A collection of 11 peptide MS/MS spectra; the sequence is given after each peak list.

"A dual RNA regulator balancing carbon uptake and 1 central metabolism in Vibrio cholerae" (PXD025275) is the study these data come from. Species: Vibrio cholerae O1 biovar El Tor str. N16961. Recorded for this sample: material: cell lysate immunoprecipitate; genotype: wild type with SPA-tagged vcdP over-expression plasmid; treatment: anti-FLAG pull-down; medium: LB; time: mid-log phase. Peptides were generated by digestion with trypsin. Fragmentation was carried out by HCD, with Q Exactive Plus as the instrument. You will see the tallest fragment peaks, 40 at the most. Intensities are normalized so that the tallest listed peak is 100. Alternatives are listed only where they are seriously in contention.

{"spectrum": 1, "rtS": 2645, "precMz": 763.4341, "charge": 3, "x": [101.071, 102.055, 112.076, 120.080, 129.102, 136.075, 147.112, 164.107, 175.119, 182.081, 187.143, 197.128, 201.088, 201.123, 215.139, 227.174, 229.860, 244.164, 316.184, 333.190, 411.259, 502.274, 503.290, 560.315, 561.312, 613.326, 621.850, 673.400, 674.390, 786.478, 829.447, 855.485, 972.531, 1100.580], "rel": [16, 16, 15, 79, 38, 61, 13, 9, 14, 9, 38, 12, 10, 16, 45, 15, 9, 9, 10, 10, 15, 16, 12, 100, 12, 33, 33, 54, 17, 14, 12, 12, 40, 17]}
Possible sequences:
#1 TLTILFGSELIQGEILGVASAR	90%
Ions assigned:
| m/z | ion |
|---|---|
| 101.071 | Imm-Q |
| 102.055 | Imm-E |
| 120.080 | Imm-F |
| 175.119 | y(1) |
| 187.143 | a(2) |
| 197.128 | b(2)-H2O |
| 215.139 | b(2) |
| 227.174 | internal-IL |
| 316.184 | b(3) |
| 333.190 | y(3) |
| 411.259 | b(4)-H2O |
| 503.290 | y(5) |
| 560.315 | y(6) |
| 673.400 | y(7) |
| 786.478 | y(8) |
| 972.531 | y(10) |

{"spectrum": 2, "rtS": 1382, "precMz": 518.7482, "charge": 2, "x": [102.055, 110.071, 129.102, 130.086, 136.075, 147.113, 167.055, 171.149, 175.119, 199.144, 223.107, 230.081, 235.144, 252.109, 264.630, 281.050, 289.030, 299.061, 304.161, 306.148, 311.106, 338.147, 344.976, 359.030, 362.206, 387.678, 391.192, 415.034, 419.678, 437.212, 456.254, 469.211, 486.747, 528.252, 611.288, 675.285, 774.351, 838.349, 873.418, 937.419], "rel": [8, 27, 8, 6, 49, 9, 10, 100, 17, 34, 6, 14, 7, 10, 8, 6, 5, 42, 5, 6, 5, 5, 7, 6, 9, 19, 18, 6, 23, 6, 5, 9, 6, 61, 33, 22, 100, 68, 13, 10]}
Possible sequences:
#1 VVYM[Oxidation]HSER	99%
Ions assigned:
| m/z | ion |
|---|---|
| 102.055 | Imm-E |
| 110.071 | Imm-H |
| 136.075 | Imm-Y |
| 171.149 | a(2) |
| 175.119 | y(1) |
| 199.144 | b(2) |
| 264.630 | y(4)++ |
| 304.161 | y(2) |
| 306.148 | y(5)-CH4SO++ |
| 311.106 | internal-YM[Oxidation] |
| 338.147 | y(5)++ |
| 362.206 | b(3) |
| 387.678 | y(6)-CH4SO++ |
| 391.192 | y(3) |
| 419.678 | y(6)++ |
| 437.212 | y(7)-CH4SO++ |
| 469.211 | y(7)++ |
| 486.747 | parent-CH4SO++ |
| 528.252 | y(4) |
| 611.288 | y(5)-CH4SO |
| 675.285 | y(5) |
| 774.351 | y(6)-CH4SO |
| 838.349 | y(6) |
| 873.418 | y(7)-CH4SO |
| 937.419 | y(7) |

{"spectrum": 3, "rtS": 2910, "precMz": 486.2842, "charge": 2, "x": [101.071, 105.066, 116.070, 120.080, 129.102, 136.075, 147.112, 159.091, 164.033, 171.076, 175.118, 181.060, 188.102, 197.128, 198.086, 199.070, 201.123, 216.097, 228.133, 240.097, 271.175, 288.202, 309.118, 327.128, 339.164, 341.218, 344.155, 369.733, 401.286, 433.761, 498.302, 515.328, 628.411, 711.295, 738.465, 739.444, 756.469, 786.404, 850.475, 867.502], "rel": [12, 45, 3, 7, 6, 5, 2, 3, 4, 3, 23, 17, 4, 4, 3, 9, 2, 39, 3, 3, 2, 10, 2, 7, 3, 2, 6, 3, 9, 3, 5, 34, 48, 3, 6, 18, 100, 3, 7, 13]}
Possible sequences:
#1 SQQLNLLR	99%
Ions assigned:
| m/z | ion |
|---|---|
| 101.071 | Imm-Q |
| 175.118 | y(1) |
| 188.102 | a(2) |
| 198.086 | b(2)-H2O |
| 199.070 | b(2)-NH3 |
| 216.097 | b(2) |
| 228.133 | internal-LN |
| 271.175 | y(2)-NH3 |
| 288.202 | y(2) |
| 327.128 | b(3)-NH3 |
| 341.218 | internal-LNL |
| 344.155 | b(3) |
| 401.286 | y(3) |
| 498.302 | y(4)-NH3 |
| 515.328 | y(4) |
| 628.411 | y(5) |
| 739.444 | y(6)-NH3 |
| 756.469 | y(6) |
| 867.502 | y(7)-NH3 |

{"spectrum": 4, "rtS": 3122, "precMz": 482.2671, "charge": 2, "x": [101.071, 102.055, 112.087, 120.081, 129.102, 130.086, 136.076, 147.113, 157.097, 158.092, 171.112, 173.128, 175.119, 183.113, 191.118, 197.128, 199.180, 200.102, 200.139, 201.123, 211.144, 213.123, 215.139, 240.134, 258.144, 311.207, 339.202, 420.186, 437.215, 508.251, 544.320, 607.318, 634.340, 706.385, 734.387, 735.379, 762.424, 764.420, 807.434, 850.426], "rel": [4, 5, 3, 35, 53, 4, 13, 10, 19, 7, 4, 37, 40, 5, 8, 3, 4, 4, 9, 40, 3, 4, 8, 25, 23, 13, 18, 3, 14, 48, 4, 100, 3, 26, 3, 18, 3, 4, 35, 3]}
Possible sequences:
#1 GVTVVAFDR	99%
Ions assigned:
| m/z | ion |
|---|---|
| 112.087 | Imm-R-NH3 |
| 120.081 | Imm-F |
| 129.102 | a(2) |
| 157.097 | b(2) |
| 158.092 | y(1)-NH3 |
| 171.112 | internal-VA |
| 173.128 | internal-VT-CO |
| 175.119 | y(1) |
| 183.113 | internal-VT-H2O |
| 201.123 | internal-VT |
| 240.134 | b(3)-H2O |
| 258.144 | b(3) |
| 339.202 | b(4)-H2O |
| 420.186 | y(3)-NH3 |
| 437.215 | y(3) |
| 508.251 | y(4) |
| 607.318 | y(5) |
| 706.385 | y(6) |
| 807.434 | y(7) |

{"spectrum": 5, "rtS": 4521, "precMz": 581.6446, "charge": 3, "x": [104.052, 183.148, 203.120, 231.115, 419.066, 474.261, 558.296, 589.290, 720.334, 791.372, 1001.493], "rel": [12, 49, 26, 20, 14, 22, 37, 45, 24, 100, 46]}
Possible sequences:
#1 MVVDLIAPIAMDEGLR	90%
Ions assigned:
| m/z | ion |
|---|---|
| 104.052 | Imm-M |
| 203.120 | a(2) |
| 231.115 | b(2) |
| 474.261 | y(4) |
| 558.296 | b(5) |
| 589.290 | y(5) |
| 720.334 | y(6) |
| 791.372 | y(7) |
| 1001.493 | y(9) |

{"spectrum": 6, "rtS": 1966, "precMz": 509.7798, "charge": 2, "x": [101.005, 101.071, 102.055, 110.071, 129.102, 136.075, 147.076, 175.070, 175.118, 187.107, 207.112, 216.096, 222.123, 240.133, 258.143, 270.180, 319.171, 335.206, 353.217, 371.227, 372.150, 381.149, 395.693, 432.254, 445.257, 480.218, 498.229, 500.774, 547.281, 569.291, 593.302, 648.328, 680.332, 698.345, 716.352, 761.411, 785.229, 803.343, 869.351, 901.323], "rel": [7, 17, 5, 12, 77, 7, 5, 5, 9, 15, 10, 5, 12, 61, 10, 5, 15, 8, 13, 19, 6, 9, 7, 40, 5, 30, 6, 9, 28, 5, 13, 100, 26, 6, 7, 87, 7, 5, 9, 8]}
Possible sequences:
#1 EKITDISGR	99%
Ions assigned:
| m/z | ion |
|---|---|
| 102.055 | a(1) |
| 175.118 | y(1) |
| 240.133 | b(2)-H2O |
| 258.143 | b(2) |
| 319.171 | y(3) |
| 353.217 | b(3)-H2O |
| 371.227 | b(3) |
| 432.254 | y(4) |
| 445.257 | y(8)++ |
| 500.774 | parent-H2O++ |
| 547.281 | y(5) |
| 569.291 | b(5)-H2O |
| 648.328 | y(6) |
| 761.411 | y(7) |

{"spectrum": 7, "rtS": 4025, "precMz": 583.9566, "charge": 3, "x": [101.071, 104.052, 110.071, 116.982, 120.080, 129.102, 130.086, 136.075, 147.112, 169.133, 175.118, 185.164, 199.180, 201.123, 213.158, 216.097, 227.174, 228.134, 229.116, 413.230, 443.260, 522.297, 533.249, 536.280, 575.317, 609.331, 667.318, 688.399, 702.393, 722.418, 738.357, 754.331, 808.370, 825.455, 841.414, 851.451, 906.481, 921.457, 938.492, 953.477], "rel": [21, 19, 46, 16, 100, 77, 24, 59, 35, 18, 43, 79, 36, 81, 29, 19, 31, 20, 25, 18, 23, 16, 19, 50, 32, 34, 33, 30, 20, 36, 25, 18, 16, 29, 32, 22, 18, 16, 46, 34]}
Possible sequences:
#1 QNLLDSGGNLAMPTYR	90%
Ions assigned:
| m/z | ion |
|---|---|
| 101.071 | a(1) |
| 104.052 | Imm-M |
| 136.075 | Imm-Y |
| 175.118 | y(1) |
| 536.280 | y(4) |
| 667.318 | y(5) |
| 738.357 | y(6) |

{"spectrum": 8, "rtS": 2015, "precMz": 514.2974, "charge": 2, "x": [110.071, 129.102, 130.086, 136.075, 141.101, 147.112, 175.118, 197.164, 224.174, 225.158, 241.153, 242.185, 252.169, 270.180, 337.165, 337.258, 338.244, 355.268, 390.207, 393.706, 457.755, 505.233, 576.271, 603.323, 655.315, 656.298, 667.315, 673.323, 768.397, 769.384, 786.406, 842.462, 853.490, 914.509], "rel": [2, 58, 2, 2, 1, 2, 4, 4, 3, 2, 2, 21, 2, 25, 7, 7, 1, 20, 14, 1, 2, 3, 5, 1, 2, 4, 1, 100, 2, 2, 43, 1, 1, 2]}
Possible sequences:
#1 IKLPADSQR	99%
Ions assigned:
| m/z | ion |
|---|---|
| 175.118 | y(1) |
| 224.174 | b(2)-H2O |
| 225.158 | b(2)-NH3 |
| 242.185 | b(2) |
| 337.165 | y(6)++ |
| 337.258 | b(3)-H2O |
| 338.244 | b(3)-NH3 |
| 355.268 | b(3) |
| 390.207 | y(3) |
| 393.706 | y(7)++ |
| 457.755 | y(8)++ |
| 505.233 | y(4) |
| 576.271 | y(5) |
| 655.315 | y(6)-H2O |
| 656.298 | y(6)-NH3 |
| 673.323 | y(6) |
| 768.397 | y(7)-H2O |
| 769.384 | y(7)-NH3 |
| 786.406 | y(7) |
| 914.509 | y(8) |

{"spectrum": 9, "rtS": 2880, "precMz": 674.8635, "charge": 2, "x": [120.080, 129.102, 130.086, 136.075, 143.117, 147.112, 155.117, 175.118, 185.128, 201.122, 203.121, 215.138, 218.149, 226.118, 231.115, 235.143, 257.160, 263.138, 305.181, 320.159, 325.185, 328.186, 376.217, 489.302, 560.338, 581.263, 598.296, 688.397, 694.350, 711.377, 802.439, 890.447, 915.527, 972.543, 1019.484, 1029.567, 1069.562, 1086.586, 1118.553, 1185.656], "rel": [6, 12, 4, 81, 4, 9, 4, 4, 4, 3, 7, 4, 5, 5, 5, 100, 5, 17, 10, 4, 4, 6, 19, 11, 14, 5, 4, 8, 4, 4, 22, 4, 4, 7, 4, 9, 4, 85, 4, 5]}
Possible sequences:
#1 YVGGGLNQAIASAK	99%
Ions assigned:
| m/z | ion |
|---|---|
| 129.102 | y(1)-H2O |
| 130.086 | y(1)-NH3 |
| 136.075 | Imm-Y |
| 147.112 | y(1) |
| 185.128 | internal-AI |
| 201.122 | y(2)-NH3 |
| 218.149 | y(2) |
| 235.143 | a(2) |
| 263.138 | b(2) |
| 305.181 | y(3) |
| 320.159 | b(3) |
| 376.217 | y(4) |
| 489.302 | y(5) |
| 560.338 | y(6) |
| 688.397 | y(7) |
| 802.439 | y(8) |
| 915.527 | y(9) |
| 972.543 | y(10) |
| 1029.567 | y(11) |
| 1069.562 | y(12)-NH3 |
| 1086.586 | y(12) |
| 1185.656 | y(13) |

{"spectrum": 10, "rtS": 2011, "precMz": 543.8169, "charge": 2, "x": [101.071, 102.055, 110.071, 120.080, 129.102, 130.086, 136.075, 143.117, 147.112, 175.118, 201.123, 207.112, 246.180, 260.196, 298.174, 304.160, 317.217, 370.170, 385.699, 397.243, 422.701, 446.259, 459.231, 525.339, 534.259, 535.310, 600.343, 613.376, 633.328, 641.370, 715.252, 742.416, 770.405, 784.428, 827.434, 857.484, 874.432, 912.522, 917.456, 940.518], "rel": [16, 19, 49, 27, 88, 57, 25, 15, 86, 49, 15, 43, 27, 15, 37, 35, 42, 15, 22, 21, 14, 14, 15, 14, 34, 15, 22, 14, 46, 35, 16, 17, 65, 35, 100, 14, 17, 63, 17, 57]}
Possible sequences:
#1 RSQAVVEGLK	90%
Ions assigned:
| m/z | ion |
|---|---|
| 101.071 | Imm-Q |
| 102.055 | Imm-E |
| 129.102 | y(1)-H2O |
| 130.086 | y(1)-NH3 |
| 147.112 | y(1) |
| 260.196 | y(2) |
| 317.217 | y(3) |
| 446.259 | y(4) |
| 613.376 | a(6) |
| 641.370 | b(6) |
| 742.416 | a(7) |
| 770.405 | b(7) |
| 827.434 | b(8) |
| 912.522 | a(9) |
| 940.518 | b(9) |

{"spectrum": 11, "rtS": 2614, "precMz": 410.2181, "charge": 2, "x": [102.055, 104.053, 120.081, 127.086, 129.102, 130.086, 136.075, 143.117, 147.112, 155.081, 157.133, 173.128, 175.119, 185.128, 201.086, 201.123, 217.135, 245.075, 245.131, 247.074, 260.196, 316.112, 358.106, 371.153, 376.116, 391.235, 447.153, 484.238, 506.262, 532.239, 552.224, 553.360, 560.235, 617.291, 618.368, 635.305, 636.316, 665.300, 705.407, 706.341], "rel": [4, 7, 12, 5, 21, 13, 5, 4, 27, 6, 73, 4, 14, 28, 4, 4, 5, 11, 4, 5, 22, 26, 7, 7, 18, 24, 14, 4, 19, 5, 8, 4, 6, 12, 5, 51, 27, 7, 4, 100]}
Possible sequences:
#1 LAEDMLK	99%
Ions assigned:
| m/z | ion |
|---|---|
| 102.055 | Imm-E |
| 104.053 | Imm-M |
| 129.102 | y(1)-H2O |
| 130.086 | y(1)-NH3 |
| 147.112 | y(1) |
| 157.133 | a(2) |
| 185.128 | b(2) |
| 201.086 | internal-AE |
| 217.135 | internal-ML-CO |
| 245.075 | internal-ED |
| 245.131 | internal-ML |
| 247.074 | internal-DM |
| 260.196 | y(2) |
| 316.112 | internal-AED |
| 358.106 | internal-EDM-H2O |
| 376.116 | internal-EDM |
| 391.235 | y(3) |
| 447.153 | internal-AEDM |
| 506.262 | y(4) |
| 532.239 | a(5) |
| 560.235 | b(5) |
| 617.291 | y(5)-H2O |
| 635.305 | y(5) |
| 706.341 | y(6) |